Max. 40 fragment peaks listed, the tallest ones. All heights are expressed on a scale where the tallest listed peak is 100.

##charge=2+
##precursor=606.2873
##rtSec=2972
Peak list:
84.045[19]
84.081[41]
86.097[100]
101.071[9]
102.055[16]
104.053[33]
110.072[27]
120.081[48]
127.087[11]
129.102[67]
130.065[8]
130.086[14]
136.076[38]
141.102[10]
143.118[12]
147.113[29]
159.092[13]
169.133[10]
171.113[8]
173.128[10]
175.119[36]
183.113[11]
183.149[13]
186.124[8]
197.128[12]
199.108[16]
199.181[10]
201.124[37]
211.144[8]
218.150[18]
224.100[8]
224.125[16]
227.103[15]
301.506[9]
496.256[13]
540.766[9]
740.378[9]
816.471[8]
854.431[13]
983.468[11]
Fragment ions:
| m/z | ion |
|---|---|
| 84.045 | immonium E-H2O |
| 84.081 | immonium K-NH3 |
| 86.097 | immonium L/I |
| 102.055 | immonium E |
| 104.053 | immonium M |
| 120.081 | immonium F |
| 129.102 | y1-H2O |
| 130.086 | y1-NH3 |
| 147.113 | y1 |
| 199.108 | internal PE-CO |
| 201.124 | y2-NH3 |
| 218.150 | y2 |
| 227.103 | internal PE |
| 496.256 | y4 |
| 540.766 | y9^2 |
| 740.378 | y6 |
| 854.431 | y7 |
| 983.468 | y8 |
Proposed peptide: MPENMIMFAK (99%)
PTMs: none; Molecular formula: C53H86N12O14S3; Monoisotopic mass: 1210.5549 Da; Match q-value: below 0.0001; Protein match: ABC transporter permease (OGH68_14375, A0ABY6I8I8); Precursor neutral mass: 1210.560 Da; Order not shown by the fragments: M5-I6, M7-F8

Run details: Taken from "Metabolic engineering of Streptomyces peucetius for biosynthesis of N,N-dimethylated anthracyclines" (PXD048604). Biological source: Streptomyces peucetius subsp. caesius. The digesting enzyme was trypsin. Tandem mass spectra were obtained on Q Exactive HF by means of HCD fragmentation.